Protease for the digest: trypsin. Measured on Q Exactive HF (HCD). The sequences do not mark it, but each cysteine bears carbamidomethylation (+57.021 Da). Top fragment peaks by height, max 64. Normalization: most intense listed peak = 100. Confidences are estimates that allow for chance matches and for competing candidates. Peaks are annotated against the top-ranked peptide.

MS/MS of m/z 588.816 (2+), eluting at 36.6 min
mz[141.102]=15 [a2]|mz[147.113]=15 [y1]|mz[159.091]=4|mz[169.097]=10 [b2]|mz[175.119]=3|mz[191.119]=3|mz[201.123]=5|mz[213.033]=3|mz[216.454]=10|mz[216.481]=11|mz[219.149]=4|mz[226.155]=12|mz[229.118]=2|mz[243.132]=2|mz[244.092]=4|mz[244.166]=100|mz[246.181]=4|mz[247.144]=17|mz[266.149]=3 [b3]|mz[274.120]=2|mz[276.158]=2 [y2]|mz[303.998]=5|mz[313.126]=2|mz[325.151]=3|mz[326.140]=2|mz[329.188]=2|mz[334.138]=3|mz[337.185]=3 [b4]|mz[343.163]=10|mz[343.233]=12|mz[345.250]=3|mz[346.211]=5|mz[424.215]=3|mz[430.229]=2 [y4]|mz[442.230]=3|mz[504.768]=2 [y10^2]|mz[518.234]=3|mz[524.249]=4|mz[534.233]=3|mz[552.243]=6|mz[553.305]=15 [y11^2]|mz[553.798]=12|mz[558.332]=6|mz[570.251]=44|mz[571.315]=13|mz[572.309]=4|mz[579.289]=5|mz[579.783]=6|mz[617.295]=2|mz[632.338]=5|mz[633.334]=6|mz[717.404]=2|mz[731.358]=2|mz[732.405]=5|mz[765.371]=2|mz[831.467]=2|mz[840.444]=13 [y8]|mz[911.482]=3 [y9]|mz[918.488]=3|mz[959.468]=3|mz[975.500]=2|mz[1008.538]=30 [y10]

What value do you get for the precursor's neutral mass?
M = (m/z − 1.00728) × 2 = 1175.617 Da.

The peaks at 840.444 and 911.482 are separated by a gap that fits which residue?
Observed difference: 71.038. Matching residue: alanine (A). Residue mass: 71.037.

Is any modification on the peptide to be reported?
The answer is no.

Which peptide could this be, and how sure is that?
APPAPEALGPEK - 0.99

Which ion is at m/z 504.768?
The ion observed at m/z 504.768 is y10^2. It represents the last 10 residues (PAPEALGPEK), charge 2+.